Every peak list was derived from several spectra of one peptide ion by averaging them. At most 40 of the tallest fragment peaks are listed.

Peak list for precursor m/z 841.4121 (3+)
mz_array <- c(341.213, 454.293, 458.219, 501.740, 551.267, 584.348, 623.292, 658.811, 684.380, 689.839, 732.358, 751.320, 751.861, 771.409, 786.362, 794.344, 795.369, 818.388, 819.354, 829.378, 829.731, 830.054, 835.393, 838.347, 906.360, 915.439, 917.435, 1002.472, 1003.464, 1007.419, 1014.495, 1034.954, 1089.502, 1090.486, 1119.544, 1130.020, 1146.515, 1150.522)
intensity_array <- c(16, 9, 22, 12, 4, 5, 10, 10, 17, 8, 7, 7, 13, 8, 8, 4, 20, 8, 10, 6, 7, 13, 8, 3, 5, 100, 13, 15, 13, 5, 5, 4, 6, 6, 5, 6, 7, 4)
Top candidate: VQLLETSSSSSSGLGSSPSPSSSTPR
How sure: 90%
Modified residues: none; Matched intensity: 62%; Bond coverage: 11 of 25
Peak assignments: {"818.388": "y8+", "915.439": "y9+", "458.219": "y9++", "1002.472": "y10+", "501.740": "y10++", "1089.502": "y11+", "1146.515": "y12+", "658.811": "y14++", "1034.954": "y22++", "341.213": "b3+", "454.293": "b4+", "684.380": "b6+", "771.409": "b7+", "1119.544": "b11+", "1014.495": "b10-H2O+", "835.393": "parent-H2O+++", "1003.464": "y10+ M+1"}

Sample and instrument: The sample was obtained from Zea mays. Fragmentation = CID.